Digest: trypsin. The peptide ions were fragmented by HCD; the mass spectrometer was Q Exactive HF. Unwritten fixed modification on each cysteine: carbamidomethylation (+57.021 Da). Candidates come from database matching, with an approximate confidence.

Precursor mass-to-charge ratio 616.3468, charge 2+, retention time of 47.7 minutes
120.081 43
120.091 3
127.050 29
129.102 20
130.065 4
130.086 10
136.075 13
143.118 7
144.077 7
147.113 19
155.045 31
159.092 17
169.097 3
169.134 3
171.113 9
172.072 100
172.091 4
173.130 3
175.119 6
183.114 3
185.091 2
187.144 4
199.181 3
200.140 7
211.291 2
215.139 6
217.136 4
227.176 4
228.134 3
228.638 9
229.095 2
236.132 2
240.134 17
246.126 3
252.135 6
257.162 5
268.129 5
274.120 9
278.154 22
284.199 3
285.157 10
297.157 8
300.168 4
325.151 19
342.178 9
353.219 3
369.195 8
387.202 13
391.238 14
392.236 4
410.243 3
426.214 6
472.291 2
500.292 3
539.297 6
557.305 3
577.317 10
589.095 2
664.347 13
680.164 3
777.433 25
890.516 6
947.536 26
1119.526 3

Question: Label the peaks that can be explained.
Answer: 147.113 = y1, 278.154 = y2, 391.238 = y3, 577.317 = y4, 664.347 = y5, 777.433 = y6, 890.516 = y7, 947.536 = y8, 172.072 = b2, 285.157 = b3, 342.178 = b4, 129.102 = y1-H2O, 130.086 = y1-NH3, 155.045 = b2-NH3, 268.129 = b3-NH3, 325.151 = b4-NH3, 144.077 = a2, 257.162 = a3, 143.118 = int IG-CO, 171.113 = int IG, 199.181 = int IL-CO, 200.140 = int NI-CO, 227.176 = int IL, 228.134 = int NI, 246.126 = int SW-CO, 274.120 = int SW, 284.199 = int IGI, 300.168 = int WL, 369.195 = int LSW-H2O, 387.202 = int LSW, 159.092 = imm. W

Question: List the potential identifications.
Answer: GNIGILSWLMK
Reliability: confident, 99%